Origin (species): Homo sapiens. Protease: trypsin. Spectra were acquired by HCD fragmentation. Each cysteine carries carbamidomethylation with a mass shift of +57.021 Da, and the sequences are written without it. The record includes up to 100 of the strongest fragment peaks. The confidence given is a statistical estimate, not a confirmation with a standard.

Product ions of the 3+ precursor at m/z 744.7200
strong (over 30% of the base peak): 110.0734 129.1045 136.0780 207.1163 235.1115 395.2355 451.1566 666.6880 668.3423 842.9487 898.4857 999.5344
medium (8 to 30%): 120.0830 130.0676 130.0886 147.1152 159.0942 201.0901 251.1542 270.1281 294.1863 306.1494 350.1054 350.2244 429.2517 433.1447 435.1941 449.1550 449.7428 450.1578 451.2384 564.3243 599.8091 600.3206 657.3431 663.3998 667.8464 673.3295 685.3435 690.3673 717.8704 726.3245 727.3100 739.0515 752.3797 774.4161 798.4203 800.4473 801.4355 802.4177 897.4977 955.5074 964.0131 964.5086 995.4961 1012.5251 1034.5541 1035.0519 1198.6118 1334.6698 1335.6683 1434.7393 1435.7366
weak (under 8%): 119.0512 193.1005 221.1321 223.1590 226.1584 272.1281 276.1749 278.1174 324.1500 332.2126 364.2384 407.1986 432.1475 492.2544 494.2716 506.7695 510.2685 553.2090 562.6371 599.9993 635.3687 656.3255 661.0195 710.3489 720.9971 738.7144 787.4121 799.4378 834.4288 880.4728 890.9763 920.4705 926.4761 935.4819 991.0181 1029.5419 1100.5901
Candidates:
* YAAELHLVHWNPKYN[Deamidated]TFK (almost certain)
Mods: deamidation on N15
Chemical formula: C107H150N26O27
Theoretical neutral mass: 2231.1164 Da
Precursor mass error: +9.8 ppm
Bonds covered: 16 of 17
Protein's organism: Homo sapiens
Order not shown by the fragments: P12-K13
Fragment annotation: 110.0734 -> immonium H, 120.0830 -> immonium F, 129.1045 -> y1-H2O, 130.0886 -> y1-NH3, 136.0780 -> immonium Y, 147.1152 -> y1, 159.0942 -> immonium W, 201.0901 -> AE internal, 207.1163 -> a2, 223.1590 -> LH-CO internal, 226.1584 -> PK internal, 235.1115 -> b2, 251.1542 -> LH internal, 272.1281 -> AAE internal, 276.1749 -> y2-H2O, 294.1863 -> y2, 306.1494 -> b3, 324.1500 -> HW internal, 350.2244 -> HLV internal, 364.2384 -> LHL internal, 395.2355 -> y3, 407.1986 -> a4, 435.1941 -> b4, 449.7428 -> y7++, 451.2384 -> AELH internal, 492.2544 -> y4-H2O, 506.7695 -> y8++, 510.2685 -> y4, 599.8091 -> y9++, 657.3431 -> a6, 666.6880 -> y16+++, 667.8464 -> b11++, 668.3423 -> y10++, 673.3295 -> y5, 685.3435 -> b6, 690.3673 -> y17+++, 717.8704 -> y11++, 738.7144 -> prec-H2O+++, 739.0515 -> prec-NH3+++, 774.4161 -> y12++, 798.4203 -> b7, 834.4288 -> y13-NH3++, 842.9487 -> y13++, 880.4728 -> y7-H2O, 890.9763 -> y14-NH3++, 897.4977 -> b8, 898.4857 -> y7, 955.5074 -> y15-NH3++, 964.0131 -> y15++, 964.5086 -> y15++ 13C, 991.0181 -> y16-NH3++, 995.4961 -> y8-NH3, 999.5344 -> y16++, 1012.5251 -> y8, 1034.5541 -> b9, 1035.0519 -> y17++, 1198.6118 -> y9, 1335.6683 -> y10, 1434.7393 -> y11, 1435.7366 -> y11 13C